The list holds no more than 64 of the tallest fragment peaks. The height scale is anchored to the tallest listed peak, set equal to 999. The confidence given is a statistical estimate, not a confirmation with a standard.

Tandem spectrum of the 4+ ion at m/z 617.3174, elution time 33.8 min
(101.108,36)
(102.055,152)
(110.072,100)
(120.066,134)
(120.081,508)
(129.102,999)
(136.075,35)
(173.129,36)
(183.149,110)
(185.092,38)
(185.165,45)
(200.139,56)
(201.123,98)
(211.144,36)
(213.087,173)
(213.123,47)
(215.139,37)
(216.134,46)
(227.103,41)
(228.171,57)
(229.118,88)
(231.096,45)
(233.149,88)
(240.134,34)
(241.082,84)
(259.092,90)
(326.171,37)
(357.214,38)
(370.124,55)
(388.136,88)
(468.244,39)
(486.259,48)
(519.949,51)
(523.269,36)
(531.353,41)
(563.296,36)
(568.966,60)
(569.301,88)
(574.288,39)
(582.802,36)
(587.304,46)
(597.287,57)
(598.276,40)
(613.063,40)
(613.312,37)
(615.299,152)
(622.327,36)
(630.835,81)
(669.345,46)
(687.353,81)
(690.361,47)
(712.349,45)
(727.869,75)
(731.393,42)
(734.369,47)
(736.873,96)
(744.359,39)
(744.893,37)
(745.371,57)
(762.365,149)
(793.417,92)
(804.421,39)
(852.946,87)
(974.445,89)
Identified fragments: 120.08: immonium F | 213.09: internal PD | 615.30: b5+ | 102.06: y1-H2O+ | 762.37: b6+ | 120.07: y1+ | 110.07: immonium H | 201.12: internal LS | 259.09: internal EE | 974.45: b8+ | 229.12: internal VE | 388.14: internal EEE | 233.15: y2+ | 569.30: y15+++ 13C | 852.95: y15++ | 241.08: internal EE-H2O | 568.97: y15+++ | 597.29: b5-H2O+ | 745.37: b19+++ | 228.17: b2+ | 200.14: internal AK | 370.12: internal EEE-H2O | 486.26: b4+ | 734.37: a6+ | 690.36: y12++ | 587.30: a5+ | 216.13: internal SK | 231.10: internal EE-CO | 712.35: b18+++ | 531.35: y5+ | 613.06: precursor-NH3++++ | 598.28: b5-NH3+ | 744.36: b6-H2O+ | 804.42: y14++ | 574.29: y10-NH3++ | 468.24: b4-H2O+ | 185.09: internal PD-CO | 357.21: b3+ | 215.14: y2-H2O+ | 326.17: internal PDL | 613.31: precursor-NH3++++ 13C | 582.80: y10++ | 211.14: b2-NH3+ | 101.11: a1+ | 173.13: internal LS-CO
Potential peptides:
1. KVEEEFPDLSKHNNHMAKVLT | 0.99
Formula: C108H172N30O34S
Theoretical neutral mass: 2465.2373 Da
Share of listed intensity explained: 63%
Cleavages seen: 13 of 20
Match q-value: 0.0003
Protein match: creatine kinase (C7ASM1)
Protein positions: 15-35
Residues the ladder does not order: K1-V2, S10-K11, H12-M16, A17-K18

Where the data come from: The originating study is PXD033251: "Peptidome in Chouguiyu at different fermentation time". The sample originates from Siniperca chuatsi. Conditions of this sample: material: fermented fish (Chouguiyu); treatment: spontaneous fermentation; time: 8 days fermentation; extract: peptide extract (0.01 M HCl, ethanol deproteinised). Note that the peptides were measured with no protease digestion. Recorded with HCD fragmentation (instrument: Q Exactive HF).